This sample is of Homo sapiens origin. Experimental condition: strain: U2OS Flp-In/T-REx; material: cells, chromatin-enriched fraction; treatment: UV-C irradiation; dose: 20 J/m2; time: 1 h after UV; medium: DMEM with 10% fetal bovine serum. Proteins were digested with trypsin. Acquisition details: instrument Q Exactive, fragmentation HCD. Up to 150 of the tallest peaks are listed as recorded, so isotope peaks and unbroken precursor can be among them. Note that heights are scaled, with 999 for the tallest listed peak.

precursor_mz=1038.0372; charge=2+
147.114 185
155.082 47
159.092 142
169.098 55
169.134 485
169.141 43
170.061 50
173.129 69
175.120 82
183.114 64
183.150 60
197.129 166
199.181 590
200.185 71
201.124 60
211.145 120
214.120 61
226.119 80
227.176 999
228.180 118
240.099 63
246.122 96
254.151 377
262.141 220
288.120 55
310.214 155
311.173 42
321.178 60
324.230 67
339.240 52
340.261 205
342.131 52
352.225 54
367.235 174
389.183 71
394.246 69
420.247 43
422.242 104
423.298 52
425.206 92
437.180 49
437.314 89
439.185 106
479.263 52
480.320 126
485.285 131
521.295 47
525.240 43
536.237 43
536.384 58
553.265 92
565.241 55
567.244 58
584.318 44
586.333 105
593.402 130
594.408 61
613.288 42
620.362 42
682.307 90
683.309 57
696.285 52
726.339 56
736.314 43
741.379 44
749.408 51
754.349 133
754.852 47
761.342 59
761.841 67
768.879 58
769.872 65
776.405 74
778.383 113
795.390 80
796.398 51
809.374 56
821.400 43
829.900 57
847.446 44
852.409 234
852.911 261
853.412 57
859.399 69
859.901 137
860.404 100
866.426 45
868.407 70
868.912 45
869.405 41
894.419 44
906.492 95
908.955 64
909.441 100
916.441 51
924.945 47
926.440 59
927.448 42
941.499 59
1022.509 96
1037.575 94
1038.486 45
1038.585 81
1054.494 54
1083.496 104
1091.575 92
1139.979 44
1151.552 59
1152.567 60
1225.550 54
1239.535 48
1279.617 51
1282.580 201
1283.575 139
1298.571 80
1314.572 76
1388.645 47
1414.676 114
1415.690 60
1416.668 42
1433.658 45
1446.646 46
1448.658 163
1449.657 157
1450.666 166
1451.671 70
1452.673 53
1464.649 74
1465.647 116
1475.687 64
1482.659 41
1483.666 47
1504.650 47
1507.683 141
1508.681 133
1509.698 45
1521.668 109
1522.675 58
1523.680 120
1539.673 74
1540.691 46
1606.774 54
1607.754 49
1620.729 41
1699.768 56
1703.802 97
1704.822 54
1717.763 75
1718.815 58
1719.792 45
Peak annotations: 147.114 = y1 | 199.181 = a2 | 200.185 = a2 isotope | 227.176 = b2 | 228.180 = b2 isotope | 254.151 = internal PVG | 262.141 = y2 | 310.214 = internal LPV | 324.230 = internal ILP | 340.261 = b3 | 367.235 = internal LPVG | 423.298 = internal ILPV | 425.206 = y3 | 437.314 = b4 | 536.237 = y4-NH3 | 536.384 = b5 | 553.265 = y4 | 593.402 = b6 | 594.408 = b6 isotope | 682.307 = y5 | 683.309 = y5 isotope | 761.342 = y14-H2O^2+ | 761.841 = y14-H2O^2+ isotope | 795.390 = y6 | 796.398 = y6 isotope | 859.399 = y16-H2O^2+ | 859.901 = y16-NH3^2+ | 860.404 = y16-NH3^2+ isotope | 868.407 = y16^2+ | 868.912 = y16^2+ isotope | 916.441 = y17-NH3^2+ | 924.945 = y17^2+ | 1298.571 = y11 | 1464.649 = y13-H2O | 1465.647 = y13-NH3 | 1475.687 = y14-CH4SO | 1482.659 = y13 | 1483.666 = y13 isotope | 1521.668 = y14-H2O | 1522.675 = y14-H2O isotope | 1539.673 = y14 | 1620.729 = y15-H2O
Potential peptides:
  LILPVGP[Oxidation]AGGNQM[Oxidation]LEQYDK (55%)
  LILP[Oxidation]VGP[Oxidation]AGGNQMLEQYDK (10%)
Same sequence; the site is what is uncertain.